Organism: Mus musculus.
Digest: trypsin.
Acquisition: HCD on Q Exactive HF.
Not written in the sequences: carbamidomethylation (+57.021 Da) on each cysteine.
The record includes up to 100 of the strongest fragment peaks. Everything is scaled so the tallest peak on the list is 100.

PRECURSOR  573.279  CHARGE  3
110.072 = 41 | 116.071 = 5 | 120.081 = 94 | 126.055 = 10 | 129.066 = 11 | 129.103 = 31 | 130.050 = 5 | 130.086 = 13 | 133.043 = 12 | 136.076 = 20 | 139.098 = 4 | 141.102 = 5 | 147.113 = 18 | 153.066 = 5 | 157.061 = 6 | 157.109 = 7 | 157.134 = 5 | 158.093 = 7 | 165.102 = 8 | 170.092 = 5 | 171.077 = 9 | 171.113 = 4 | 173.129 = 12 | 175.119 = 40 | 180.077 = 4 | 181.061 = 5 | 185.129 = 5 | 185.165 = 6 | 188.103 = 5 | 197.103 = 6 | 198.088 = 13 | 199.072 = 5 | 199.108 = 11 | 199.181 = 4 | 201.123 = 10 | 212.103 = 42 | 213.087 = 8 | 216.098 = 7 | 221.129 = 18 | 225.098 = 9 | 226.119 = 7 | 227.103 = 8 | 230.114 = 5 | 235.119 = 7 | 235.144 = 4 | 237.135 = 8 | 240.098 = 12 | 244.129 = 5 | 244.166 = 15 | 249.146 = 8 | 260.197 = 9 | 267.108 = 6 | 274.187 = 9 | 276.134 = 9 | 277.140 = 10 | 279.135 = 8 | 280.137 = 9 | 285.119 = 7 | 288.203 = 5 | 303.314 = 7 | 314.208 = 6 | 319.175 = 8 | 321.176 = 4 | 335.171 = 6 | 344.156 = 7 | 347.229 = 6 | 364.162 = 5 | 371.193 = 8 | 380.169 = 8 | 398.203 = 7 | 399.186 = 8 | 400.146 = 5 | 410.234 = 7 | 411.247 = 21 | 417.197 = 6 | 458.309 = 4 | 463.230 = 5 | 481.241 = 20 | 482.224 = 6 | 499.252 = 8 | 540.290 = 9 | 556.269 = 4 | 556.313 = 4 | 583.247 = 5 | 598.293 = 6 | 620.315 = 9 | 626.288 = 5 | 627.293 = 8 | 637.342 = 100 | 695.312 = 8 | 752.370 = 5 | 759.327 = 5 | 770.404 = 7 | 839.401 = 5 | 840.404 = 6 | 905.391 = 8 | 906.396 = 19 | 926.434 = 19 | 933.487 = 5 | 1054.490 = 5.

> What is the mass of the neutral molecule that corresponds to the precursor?
1716.815 Da, obtained as 3 × (m/z − 1.00728).

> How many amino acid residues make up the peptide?
The peptide is 15 residues long.

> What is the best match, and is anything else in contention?
QSSLTFQSSDPEHVR (confidence 99%)

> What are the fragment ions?
110.072 Imm-H, 120.081 Imm-F, 157.109 y1-H2O, 158.093 y1-NH3, 175.119 y1, 188.103 a2, 198.088 b2-H2O, 199.072 b2-NH3, 216.098 b2, 274.187 y2, 285.119 b3-H2O, 319.175 y5++, 364.162 int PEH, 398.203 b4-H2O, 399.186 b4-NH3, 411.247 y3, 463.230 int PEHV, 499.252 b5-H2O, 540.290 y4, 620.315 y5-NH3, 637.342 y5, 752.370 y6, 839.401 y7, 926.434 y8, 1054.490 y9

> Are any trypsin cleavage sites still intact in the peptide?
No, none.

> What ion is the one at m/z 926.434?
m/z 926.434 represents y8, namely the last 8 residues (SSDPEHVR), charge 1+.